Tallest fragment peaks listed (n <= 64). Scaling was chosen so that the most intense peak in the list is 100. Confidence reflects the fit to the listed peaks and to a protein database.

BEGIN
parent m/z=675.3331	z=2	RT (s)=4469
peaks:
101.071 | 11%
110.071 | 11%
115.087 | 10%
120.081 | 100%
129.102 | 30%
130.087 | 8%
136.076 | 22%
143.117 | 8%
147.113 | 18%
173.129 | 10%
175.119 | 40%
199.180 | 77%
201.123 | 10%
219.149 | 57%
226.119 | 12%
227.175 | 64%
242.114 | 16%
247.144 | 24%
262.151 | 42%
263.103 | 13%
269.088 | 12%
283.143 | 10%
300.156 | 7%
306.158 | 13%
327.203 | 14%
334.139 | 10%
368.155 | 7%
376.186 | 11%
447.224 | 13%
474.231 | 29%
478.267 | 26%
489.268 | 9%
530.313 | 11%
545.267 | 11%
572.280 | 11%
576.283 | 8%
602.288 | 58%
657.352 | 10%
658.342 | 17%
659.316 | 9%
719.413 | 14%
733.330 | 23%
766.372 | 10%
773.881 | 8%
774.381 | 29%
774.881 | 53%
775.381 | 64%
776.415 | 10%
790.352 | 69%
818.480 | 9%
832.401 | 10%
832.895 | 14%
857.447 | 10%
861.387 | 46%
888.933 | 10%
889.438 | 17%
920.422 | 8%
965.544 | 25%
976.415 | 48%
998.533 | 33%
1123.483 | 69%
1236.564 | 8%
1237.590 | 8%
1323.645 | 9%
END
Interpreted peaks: y1 175.119 | y2 262.151 | y4 474.231 | y5 545.267 | y6 602.288 | y7 733.330 | y8 790.352 | y9 861.387 | y10 976.415 | y11 1123.483 | y12 1236.564 | b2 227.175 | b4 489.268 | a2 199.180 | internal GAP 226.119 | internal FD 263.103 | internal FDA 334.139 | internal LFD 376.186 | internal LFDA 447.224 | immonium F 120.081
Best match: ILFDAGMGAPDSR (confidence 0.90)
Mass error: +5.3 ppm
Matched intensity: 51%
Bond coverage: 11 of 12
Protein: MBL fold metallo-hydrolase (DWZ95_15720, A0A415A8X2)
Residues: 105-117
Protein's organism: Bacteroides intestinalis
Order not fixed by the main ion series: P10-D11

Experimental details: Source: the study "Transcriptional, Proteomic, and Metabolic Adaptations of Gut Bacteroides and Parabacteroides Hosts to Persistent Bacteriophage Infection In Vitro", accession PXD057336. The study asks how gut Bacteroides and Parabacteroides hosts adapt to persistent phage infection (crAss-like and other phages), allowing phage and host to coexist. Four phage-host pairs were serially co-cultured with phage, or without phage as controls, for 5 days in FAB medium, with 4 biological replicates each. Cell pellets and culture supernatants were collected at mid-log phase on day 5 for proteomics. The protease used was trypsin. Setup: Orbitrap Exploris 480, HCD.